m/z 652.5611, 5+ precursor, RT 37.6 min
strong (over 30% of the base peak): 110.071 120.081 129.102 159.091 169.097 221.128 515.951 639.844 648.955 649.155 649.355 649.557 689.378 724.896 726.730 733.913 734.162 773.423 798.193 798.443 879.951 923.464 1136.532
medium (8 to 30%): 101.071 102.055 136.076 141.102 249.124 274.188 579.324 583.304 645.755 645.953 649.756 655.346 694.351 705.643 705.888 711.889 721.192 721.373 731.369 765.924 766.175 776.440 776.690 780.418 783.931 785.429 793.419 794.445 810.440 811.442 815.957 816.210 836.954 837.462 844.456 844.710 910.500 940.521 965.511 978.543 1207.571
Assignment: QAIDRLDGLVPRQNIFILTNHLQEAEVR
Match confidence: strong, 90%
Modified residues: none; Molecular formula: C143H236N44O43; Calculated mass: 3257.7633 Da; Mass error: +1.8 ppm; Bonds covered: 7 of 27; From protein: mannose-1-phosphate guanylyltransferase (Amuc_1192, B2URD2); Location: 40-67; Organism: Akkermansia muciniphila; Order taken from the database: Q1-V10, P11-I15, L18-H21, Q23-E26, V27-R28
Fragment ions:
* 101.071 = a1
* 102.055 = imm(E)
* 110.071 = imm(H)
* 120.081 = imm(F)
* 274.188 = y2
* 648.955 = precursor-H2O^5
* 649.155 = precursor-NH3^5
* 649.355 = precursor-NH3^5 isotope
* 649.557 = precursor-NH3^5 2nd isotope
* 649.756 = precursor-NH3^5 3rd isotope
* 655.346 = y11^2
* 711.889 = y12^2
* 726.730 = y18^3
* 731.369 = y6
* 780.418 = b14-NH3^2
* 785.429 = y13^2
* 836.954 = b15-NH3^2
* 837.462 = b15-NH3^2 isotope
* 844.456 = y7
* 910.500 = b16-NH3^2
* 965.511 = b9-NH3

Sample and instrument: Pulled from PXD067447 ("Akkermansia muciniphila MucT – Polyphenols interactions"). The sample derives from Akkermansia muciniphila ATCC BAA-835. Conditions of this sample: strain: MucT (ATCC BAA-835); material: cells; medium: basal medium; treatment: vehicle control; time: 21 h. Peptides were generated by digestion with trypsin. Fragmentation was carried out by HCD, with Orbitrap Exploris 480 as the instrument.